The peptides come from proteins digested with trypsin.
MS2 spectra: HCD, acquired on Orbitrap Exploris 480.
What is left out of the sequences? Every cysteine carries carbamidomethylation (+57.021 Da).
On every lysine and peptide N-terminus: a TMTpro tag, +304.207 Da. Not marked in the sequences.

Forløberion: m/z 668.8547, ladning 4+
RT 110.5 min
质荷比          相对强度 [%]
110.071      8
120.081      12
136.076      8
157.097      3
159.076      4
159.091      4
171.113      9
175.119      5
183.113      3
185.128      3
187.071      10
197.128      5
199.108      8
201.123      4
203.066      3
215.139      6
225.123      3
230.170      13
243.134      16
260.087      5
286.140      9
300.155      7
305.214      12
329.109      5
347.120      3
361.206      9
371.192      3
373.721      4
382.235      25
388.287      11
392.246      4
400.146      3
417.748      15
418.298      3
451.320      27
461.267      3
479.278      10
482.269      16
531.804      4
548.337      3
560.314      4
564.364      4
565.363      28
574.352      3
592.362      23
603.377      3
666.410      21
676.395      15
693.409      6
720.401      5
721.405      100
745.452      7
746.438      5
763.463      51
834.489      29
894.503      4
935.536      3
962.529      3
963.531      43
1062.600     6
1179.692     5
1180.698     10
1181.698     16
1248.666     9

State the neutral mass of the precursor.
M = (m/z − 1.00728) × 4 = 2671.390 Da.

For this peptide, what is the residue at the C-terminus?
Lysine, symbol K.

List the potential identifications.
{"SSLELEVGEIASDGSMPTNK": "99%"}

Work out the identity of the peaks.
| m/z | ion |
|---|---|
| 157.10 | internal VG |
| 159.08 | internal AS |
| 171.11 | internal PT-CO |
| 183.11 | internal SL-H2O |
| 185.13 | internal IA |
| 187.07 | internal GE |
| 199.11 | internal PT |
| 201.12 | internal SL |
| 203.07 | internal SD |
| 215.14 | internal LE-CO |
| 225.12 | internal LE-H2O |
| 243.13 | internal LE |
| 260.09 | internal SDG |
| 286.14 | internal EVG |
| 300.16 | internal GEI |
| 305.21 | cleaved tag |
| 347.12 | internal SDGS |
| 371.19 | internal GEIA |
| 373.72 | y4-NH3++ |
| 382.24 | y4++ |
| 392.25 | b1 |
| 451.32 | y1 |
| 461.27 | b2-H2O |
| 479.28 | b2 |
| 482.27 | y6-H2O++ |
| 548.34 | y2-NH3 |
| 564.36 | a3 |
| 565.36 | y2 |
| 574.35 | b3-H2O |
| 592.36 | b3 |
| 666.41 | y3 |
| 693.41 | a4 |
| 721.41 | b4 |
| 745.45 | y4-H2O |
| 746.44 | y4-NH3 |
| 763.46 | y4 |
| 834.49 | b5 |
| 894.50 | y5 |
| 935.54 | a6 |
| 963.53 | b6 |
| 1062.60 | b7 |
| 1248.67 | b9 |

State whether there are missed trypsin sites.
The peptide contains none.

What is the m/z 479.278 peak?
m/z 479.278 corresponds to b2, i.e. the first 2 residues (SS), charge 1+.